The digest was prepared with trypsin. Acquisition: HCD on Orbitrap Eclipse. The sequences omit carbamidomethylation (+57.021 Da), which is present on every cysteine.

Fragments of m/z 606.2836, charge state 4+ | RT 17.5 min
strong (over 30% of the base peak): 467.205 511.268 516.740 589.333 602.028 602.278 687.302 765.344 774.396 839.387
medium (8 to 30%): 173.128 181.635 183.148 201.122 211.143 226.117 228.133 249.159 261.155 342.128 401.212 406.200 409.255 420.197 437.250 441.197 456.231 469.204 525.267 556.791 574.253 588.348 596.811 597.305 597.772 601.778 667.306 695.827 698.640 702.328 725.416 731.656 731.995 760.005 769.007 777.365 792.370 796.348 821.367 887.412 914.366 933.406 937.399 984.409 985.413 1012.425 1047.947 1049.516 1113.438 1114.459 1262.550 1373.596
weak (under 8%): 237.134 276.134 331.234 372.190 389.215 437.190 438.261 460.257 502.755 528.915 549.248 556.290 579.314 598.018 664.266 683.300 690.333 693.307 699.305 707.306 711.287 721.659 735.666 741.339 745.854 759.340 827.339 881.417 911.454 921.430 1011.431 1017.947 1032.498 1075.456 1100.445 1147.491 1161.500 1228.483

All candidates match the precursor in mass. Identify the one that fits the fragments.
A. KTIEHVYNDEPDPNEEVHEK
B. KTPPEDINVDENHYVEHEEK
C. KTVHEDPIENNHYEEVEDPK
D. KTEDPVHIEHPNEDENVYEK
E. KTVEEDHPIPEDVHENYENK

It's E: KTVEEDHPIPEDVHENYENK. b and y ions matched: 4 for A, 6 for B, 9 for C, 9 for D and 21 for E.

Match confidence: 0.99
Annotation: 687.30 -> y11++ | 516.74 -> y8++ | 602.28 -> parent-NH3++++ 13C | 602.03 -> parent-NH3++++ | 839.39 -> b7 | 765.34 -> y19+++ | 467.21 -> y7++ | 796.35 -> y6 | 695.83 -> b12++ | 183.15 -> internal-PI-CO | 732.00 -> y18+++ 13C | 261.16 -> y2 | 933.41 -> y7 | 342.13 -> internal-PED | 525.27 -> b9++ | 792.37 -> y13++ | 1049.52 -> b9 | 420.20 -> b7++ | 173.13 -> internal-TV-CO | 702.33 -> b6 | 1373.60 -> y11 | 731.66 -> y18+++ | 667.31 -> y5 | 601.78 -> parent-H2O++++ | 211.14 -> internal-PI | 698.64 -> y17+++ | 574.25 -> y9++ | 201.12 -> internal-TV | 441.20 -> internal-PEDV | 237.13 -> internal-VH | 759.34 -> b19+++ | 372.19 -> y3-H2O | 1032.50 -> b9-NH3 | 1147.49 -> y9